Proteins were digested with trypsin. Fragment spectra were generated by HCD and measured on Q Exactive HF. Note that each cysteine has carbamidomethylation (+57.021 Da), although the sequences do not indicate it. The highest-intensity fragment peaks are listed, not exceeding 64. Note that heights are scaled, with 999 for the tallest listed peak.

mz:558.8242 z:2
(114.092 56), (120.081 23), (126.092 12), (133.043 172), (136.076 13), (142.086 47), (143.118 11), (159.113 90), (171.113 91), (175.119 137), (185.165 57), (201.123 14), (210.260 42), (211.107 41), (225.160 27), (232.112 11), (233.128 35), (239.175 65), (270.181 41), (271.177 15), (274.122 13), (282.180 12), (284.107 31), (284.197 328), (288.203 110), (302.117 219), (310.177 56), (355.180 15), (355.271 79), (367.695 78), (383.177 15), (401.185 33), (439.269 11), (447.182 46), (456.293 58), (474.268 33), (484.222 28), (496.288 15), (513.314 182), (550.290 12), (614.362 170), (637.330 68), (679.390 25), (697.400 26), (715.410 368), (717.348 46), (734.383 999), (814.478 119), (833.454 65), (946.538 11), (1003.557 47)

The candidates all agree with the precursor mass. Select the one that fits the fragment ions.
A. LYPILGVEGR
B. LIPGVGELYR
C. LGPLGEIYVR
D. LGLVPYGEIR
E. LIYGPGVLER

Result: D, LGLVPYGEIR.

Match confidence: 99%
Matched peaks: 734.383 y6+, 284.197 b3+, 175.119 y1+, 288.203 y2+, 171.113 b2+, 367.695 y6++, 637.330 y5+, 833.454 y7+, 1003.557 y9+, 270.181 internal GLV, 474.268 y4+, 271.177 y2-NH3+, 136.076 immonium Y, 946.538 y8+, 143.118 a2+